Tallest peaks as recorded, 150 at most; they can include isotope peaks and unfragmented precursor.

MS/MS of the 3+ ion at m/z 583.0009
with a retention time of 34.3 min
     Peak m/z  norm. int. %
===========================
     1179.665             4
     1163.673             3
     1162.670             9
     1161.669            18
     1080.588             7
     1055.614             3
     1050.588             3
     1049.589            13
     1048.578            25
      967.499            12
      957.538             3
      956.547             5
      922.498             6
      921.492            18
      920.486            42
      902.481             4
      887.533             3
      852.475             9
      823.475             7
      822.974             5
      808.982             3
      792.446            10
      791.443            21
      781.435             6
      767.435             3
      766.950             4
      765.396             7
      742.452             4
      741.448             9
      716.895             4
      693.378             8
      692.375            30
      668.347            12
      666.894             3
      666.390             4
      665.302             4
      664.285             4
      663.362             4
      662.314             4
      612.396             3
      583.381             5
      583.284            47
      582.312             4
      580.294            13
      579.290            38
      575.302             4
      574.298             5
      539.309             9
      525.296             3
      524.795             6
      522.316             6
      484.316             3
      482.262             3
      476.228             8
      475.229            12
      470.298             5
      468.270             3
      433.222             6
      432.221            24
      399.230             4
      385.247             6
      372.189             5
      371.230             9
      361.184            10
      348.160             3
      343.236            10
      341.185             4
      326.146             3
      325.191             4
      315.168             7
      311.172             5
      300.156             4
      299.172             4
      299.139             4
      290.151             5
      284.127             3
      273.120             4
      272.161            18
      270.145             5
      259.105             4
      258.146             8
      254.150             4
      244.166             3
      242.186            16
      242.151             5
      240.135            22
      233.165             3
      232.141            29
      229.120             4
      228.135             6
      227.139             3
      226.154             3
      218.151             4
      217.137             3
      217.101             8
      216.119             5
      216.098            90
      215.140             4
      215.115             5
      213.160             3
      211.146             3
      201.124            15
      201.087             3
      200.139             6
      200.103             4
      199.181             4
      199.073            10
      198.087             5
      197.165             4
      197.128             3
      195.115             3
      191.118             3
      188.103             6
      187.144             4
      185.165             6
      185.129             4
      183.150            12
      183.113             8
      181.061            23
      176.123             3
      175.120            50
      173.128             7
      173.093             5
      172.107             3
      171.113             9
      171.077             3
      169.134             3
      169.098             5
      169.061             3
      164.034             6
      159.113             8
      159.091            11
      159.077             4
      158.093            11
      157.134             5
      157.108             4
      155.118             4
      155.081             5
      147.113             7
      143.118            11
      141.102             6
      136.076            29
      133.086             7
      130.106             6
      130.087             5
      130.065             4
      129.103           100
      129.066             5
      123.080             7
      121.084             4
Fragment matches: y1 +R (175.120), y2 +G (232.141), y3 +E (361.184), y4 +A (432.221), y5 +F (579.290), y5 2+ (290.151), y6 +L (692.375), y7 +V (791.443), y8 +E (920.486), y9 +K (1048.578), y9 2+ (524.795), y10 +L (1161.669), y12 2+ +GI (666.390), b2 +SQ (216.098), b3 +V (315.168), b9 (956.547), b10 +V (1055.614), y1-H2O (157.108), y1-NH3 (158.093), y2-NH3 (215.115), y8-H2O (902.481), b2-H2O (198.087), b2-NH3 (199.073), a2 (188.103), int GI-CO (143.118), int TG (159.077), int GI (171.113), int AE-CO (173.093), int VT-CO (173.128), int VT-H2O (183.113), int VL-CO (185.165), int QV-CO (200.139), int AE (201.087), int VT (201.124), int VL (213.160), int QV (228.135), int EV (229.120), int KE-H2O (240.135), int LK (242.186), int TGI-H2O (254.150), int KE (258.146), int TGI (272.161), int LKE (371.230), int TGIL (385.247), int LKEV (470.298), int ILKE (484.316), y1 M+1 (176.123), b2 M+1 (217.101), y4 M+1 (433.222), y9 2+ M+1 (525.296), y5 M+1 (580.294), y12 2+ M+1 (666.894), y6 M+1 (693.378), y7 M+1 (792.446), y8 M+1 (921.492), y8 M+2 (922.498), y9 M+1 (1049.589), y9 M+2 (1050.588), y10 M+1 (1162.670), y10 M+2 (1163.673)
Match: SQVTGILKEVLFAEGR (prob. 99%)
Matched intensity: 54% | Protein: RND efflux system, membrane fusion protein (NITMOv2_0024, A0A0K2G6A9) | Residues: 75-90 | Taxon: Nitrospira moscoviensis | Precursor neutral mass: 1745.981 Da | Stretches of unproven order: S1-Q2, G5-I6

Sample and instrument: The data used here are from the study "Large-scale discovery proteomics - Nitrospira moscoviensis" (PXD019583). The sample is from Nitrospira moscoviensis. The sample: strain: M-1; genome: NZ_CP011801.1; material: cells; medium: NOB mineral salts medium with nitrite; setting: membrane bioreactor, steady state; extract: membrane protein fraction (DDM solubilised). Enzyme used for proteolysis: trypsin. Spectra from Q Exactive.